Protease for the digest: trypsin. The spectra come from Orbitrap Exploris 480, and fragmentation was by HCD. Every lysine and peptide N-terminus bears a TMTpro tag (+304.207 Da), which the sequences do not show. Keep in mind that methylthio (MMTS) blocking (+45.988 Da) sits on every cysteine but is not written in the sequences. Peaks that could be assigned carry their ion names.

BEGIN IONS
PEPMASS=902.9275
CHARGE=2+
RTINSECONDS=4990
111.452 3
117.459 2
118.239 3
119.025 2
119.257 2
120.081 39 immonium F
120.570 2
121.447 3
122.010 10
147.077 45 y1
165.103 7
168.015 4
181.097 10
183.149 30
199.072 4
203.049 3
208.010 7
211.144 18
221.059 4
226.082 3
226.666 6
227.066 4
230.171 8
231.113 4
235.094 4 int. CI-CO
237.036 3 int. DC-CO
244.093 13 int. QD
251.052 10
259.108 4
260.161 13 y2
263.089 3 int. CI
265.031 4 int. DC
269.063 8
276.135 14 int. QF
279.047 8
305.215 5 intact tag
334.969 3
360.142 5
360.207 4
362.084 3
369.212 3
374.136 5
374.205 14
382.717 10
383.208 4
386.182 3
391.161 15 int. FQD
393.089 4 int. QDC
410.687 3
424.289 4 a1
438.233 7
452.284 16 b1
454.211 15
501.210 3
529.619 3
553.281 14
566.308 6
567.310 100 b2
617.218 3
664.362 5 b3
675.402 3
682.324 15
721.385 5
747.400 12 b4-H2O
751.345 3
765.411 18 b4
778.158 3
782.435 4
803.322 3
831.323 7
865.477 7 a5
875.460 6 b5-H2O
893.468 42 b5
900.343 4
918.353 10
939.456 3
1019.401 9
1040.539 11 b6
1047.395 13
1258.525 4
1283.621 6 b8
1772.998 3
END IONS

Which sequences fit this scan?
FDPTQFQDCIIQ, firm

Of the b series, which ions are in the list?
b1, b2, b3, b4, b5, b6 and b8.

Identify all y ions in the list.
y1 and y2.